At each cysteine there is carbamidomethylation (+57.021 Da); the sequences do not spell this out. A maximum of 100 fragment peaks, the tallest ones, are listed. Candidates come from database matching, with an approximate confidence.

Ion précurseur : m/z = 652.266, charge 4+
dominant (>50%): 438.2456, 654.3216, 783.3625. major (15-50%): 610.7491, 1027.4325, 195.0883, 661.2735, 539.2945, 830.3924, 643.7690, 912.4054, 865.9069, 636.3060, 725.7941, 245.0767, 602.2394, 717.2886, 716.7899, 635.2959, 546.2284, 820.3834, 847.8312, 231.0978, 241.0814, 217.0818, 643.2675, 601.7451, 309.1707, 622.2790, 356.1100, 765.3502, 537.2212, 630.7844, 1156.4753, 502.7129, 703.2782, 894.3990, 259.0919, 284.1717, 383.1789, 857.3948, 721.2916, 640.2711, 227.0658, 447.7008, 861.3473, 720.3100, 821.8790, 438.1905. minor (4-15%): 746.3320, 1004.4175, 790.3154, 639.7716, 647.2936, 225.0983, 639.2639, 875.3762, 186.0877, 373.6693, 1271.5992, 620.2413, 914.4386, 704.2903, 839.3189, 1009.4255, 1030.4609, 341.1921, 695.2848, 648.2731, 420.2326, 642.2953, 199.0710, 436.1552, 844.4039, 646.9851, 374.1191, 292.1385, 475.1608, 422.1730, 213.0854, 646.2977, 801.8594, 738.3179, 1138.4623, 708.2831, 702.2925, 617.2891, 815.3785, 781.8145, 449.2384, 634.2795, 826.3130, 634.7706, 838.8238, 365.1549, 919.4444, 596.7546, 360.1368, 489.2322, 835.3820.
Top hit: GHR[Deamidated]HQEEESETEEDEEDTPGHK, fair, 65%; GHRHQ[Deamidated]EEESETEEDEEDTPGHK, speculative, 10%
Localization is not certain.
Observed mass: 2605.035 Da
Assigned peaks (first sequence): {"b2": 195.0883, "internal ES-H2O": 199.0710, "internal ET-H2O": 213.0854, "internal ES": 217.0818, "internal ED-H2O": 227.0658, "internal ET": 231.0978, "internal EE-H2O": 241.0814, "internal ED": 245.0767, "internal EE": 259.0919, "y2": 284.1717, "internal PGH": 292.1385, "y3": 341.1921, "internal EED-H2O": 356.1100, "b6-NH3²⁺": 365.1549, "b6²⁺": 373.6693, "internal EED": 374.1191, "y7-H2O²⁺": 383.1789, "y4-H2O": 420.2326, "b7²⁺": 438.1905, "y4": 438.2456, "y8-H2O²⁺": 447.7008, "b4": 489.2322, "b8²⁺": 502.7129, "b9-H2O²⁺": 537.2212, "y5": 539.2945, "b9²⁺": 546.2284, "b10-H2O²⁺": 601.7451, "b10-NH3²⁺": 602.2394, "b10²⁺": 610.7491, "b5": 617.2891, "y6-H2O": 636.3060, "y11²⁺": 643.2675, "y6": 654.3216, "b11²⁺": 661.2735, "b12-H2O²⁺": 716.7899, "b12-NH3²⁺": 717.2886, "b12²⁺": 725.7941, "b6": 746.3320, "y7-H2O": 765.3502, "y7": 783.3625, "b13²⁺": 790.3154, "b14-H2O²⁺": 838.8238, "b14-NH3²⁺": 839.3189, "b14²⁺": 847.8312, "b7": 875.3762, "y8-H2O": 894.3990, "y8": 912.4054, "b8": 1004.4175, "y9-H2O": 1009.4255, "y9": 1027.4325, "y10-H2O": 1138.4623, "y10": 1156.4753}

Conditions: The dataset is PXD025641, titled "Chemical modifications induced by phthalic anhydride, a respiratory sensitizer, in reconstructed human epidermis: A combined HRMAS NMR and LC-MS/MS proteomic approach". Origin (species): Homo sapiens. The study examines how the respiratory sensitizer phthalic anhydride chemically modifies proteins in a reconstructed human epidermis model. Epidermis samples topically exposed to 13C-labelled phthalic anhydride were analysed by shotgun proteomics to find haptenated residues, alongside a control sample. Peptides were produced with trypsin as the protease. The spectra were recorded on Q Exactive HF.